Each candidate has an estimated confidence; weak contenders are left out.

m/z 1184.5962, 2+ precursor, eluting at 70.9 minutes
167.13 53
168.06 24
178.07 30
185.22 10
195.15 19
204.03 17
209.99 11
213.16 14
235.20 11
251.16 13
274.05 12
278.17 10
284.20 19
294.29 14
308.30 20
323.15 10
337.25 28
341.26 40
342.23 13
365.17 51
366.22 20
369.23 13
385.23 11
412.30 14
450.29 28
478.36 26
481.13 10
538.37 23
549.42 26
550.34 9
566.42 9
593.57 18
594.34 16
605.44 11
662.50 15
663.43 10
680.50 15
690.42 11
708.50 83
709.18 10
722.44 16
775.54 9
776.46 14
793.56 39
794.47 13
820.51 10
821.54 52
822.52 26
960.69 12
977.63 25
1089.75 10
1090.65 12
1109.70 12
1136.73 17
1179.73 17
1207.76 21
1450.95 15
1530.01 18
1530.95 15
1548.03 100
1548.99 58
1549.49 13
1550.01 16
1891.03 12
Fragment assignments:
341.26: y2 +H(+57.02)K
412.30: y3 +A
549.42: y4 +H
662.50: y5 +L
977.63: y8 +LSD
1179.73: y10 +SD
1450.95: y13 +GTL
1548.03: y14 +P
1891.03: y17 +DDL
365.17: b4
478.36: b5 +L
708.50: b7 +DD
821.54: b8 +L
960.69: y8-NH3
1090.65: y20-H2O²⁺
690.42: b7-H2O
337.25: a4
680.50: a7
793.56: a8
550.34: y4 13C
822.52: b8 13C
1548.99: y14 13C
Call: AVGHLDDLPGTLSDLSDLHAH(+57.02)K
Confidence: moderate

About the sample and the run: Digest: trypsin. Frag. method: HCD. Fragment masses are of low resolution, good to about 0.5 m/z.